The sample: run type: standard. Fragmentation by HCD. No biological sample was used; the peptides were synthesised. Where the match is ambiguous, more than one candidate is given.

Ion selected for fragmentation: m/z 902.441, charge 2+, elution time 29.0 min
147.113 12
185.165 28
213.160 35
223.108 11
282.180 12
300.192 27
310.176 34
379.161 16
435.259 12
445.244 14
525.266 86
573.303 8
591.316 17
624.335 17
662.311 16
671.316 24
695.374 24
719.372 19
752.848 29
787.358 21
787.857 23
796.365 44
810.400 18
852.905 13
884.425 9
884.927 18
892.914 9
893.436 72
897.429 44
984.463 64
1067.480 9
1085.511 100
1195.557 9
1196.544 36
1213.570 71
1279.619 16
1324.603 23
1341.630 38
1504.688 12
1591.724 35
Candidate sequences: {"VLSYQQTSSDAVSQYK": "secure"}
Elemental formula: C78H122N20O29
Theoretical neutral mass: 1802.8687 Da
Intensity explained: 94%
Backbone bonds with an ion: 14 of 15
Precursor neutral mass: 1802.867 Da
Identified fragments:
  147.113 y_1
  310.176 y_2
  525.266 y_4
  624.335 y_5
  695.374 y_6
  810.400 y_7
  897.429 y_8
  984.463 y_9
  1085.511 y_10
  1213.570 y_11
  1341.630 y_12
  671.316 y_12++
  1504.688 y_13
  752.848 y_13++
  1591.724 y_14
  796.365 y_14++
  852.905 y_15++
  213.160 b_2
  300.192 b_3
  591.316 b_5
  719.372 b_6
  1279.619 b_12
  1195.557 y_11-H2O
  1196.544 y_11-NH3
  1324.603 y_12-NH3
  662.311 y_12-H2O++
  787.358 y_14-H2O++
  787.857 y_14-NH3++
  282.180 b_3-H2O
  445.244 b_4-H2O
  573.303 b_5-H2O
  185.165 a_2
  893.436 p-H2O++
  379.161 int SYQ